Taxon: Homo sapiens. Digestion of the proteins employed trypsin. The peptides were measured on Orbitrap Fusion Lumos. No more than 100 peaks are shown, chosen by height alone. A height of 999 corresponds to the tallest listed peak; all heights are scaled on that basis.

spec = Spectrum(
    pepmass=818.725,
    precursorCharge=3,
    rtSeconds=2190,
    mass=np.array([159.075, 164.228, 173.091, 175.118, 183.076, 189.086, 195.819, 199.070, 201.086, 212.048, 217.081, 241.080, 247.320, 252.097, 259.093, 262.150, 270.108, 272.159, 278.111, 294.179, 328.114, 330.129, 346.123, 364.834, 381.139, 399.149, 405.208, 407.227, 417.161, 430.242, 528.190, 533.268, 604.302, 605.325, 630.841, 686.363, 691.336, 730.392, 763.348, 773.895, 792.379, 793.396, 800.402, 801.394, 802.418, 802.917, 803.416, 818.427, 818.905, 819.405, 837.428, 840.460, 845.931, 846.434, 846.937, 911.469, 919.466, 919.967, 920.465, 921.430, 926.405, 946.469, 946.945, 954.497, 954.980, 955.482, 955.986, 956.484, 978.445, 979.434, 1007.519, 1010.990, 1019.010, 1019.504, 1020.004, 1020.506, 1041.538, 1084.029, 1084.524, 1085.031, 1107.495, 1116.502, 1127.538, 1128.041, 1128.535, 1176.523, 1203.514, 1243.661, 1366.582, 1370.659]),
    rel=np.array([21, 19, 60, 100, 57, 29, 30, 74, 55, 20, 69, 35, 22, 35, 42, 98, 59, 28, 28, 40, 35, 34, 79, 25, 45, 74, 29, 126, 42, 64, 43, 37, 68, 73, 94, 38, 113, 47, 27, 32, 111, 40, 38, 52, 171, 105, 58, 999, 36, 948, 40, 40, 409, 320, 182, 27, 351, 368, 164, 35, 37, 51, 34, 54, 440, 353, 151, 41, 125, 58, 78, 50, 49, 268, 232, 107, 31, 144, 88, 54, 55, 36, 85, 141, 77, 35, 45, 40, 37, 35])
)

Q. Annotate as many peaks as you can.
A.
m/z 175.118: y1 +R
m/z 262.150: y2 +S
m/z 1007.519: y9
m/z 630.841: y11(2+) +PR
m/z 730.392: y13(2+) +AQ
m/z 773.895: y14(2+) +S
m/z 802.418: y15(2+) +G
m/z 845.931: y16(2+) +S
m/z 919.466: y17(2+) +F
m/z 954.980: y18(2+) +A
m/z 1019.504: y19(2+) +E
m/z 1084.029: y20(2+) +E
m/z 1127.538: y21(2+) +S
m/z 201.086: b2 +EA
m/z 417.161: b4 +SE
m/z 1243.661: y11-NH3
m/z 686.363: y12-NH3(2+)
m/z 837.428: y16-NH3(2+)
m/z 946.469: y18-NH3(2+)
m/z 1010.990: y19-NH3(2+)
m/z 183.076: b2-H2O
m/z 270.108: b3-H2O
m/z 399.149: b4-H2O
m/z 528.190: b5-H2O
m/z 173.091: a2
m/z 189.086: internal SE-CO
m/z 199.070: internal SE-H2O
m/z 217.081: internal SE
m/z 241.080: internal EE-H2O
m/z 259.093: internal EE
m/z 328.114: internal SEE-H2O
m/z 330.129: internal EEA
m/z 346.123: internal SEE
m/z 802.917: y15(2+) iso1
m/z 803.416: y15(2+) iso2
m/z 846.434: y16(2+) iso1
m/z 846.937: y16(2+) iso2
m/z 919.967: y17(2+) iso1
m/z 920.465: y17(2+) iso2
m/z 955.482: y18(2+) iso1
m/z 955.986: y18(2+) iso2
m/z 956.484: y18(2+) iso3
m/z 1020.004: y19(2+) iso1
m/z 1020.506: y19(2+) iso2
m/z 1084.524: y20(2+) iso1
m/z 1085.031: y20(2+) iso2
m/z 1128.041: y21(2+) iso1
m/z 1128.535: y21(2+) iso2

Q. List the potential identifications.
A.
- EASEEAFSGSAQPRPPSVVHESR (almost certain)
Likely interfering peptide: TGLYNYYDDEKEK, 2+, precursor 819.37. Ions: b2 159.075, b3 272.159, y6 763.348, y7 926.405, y9 1203.514, y10 1366.582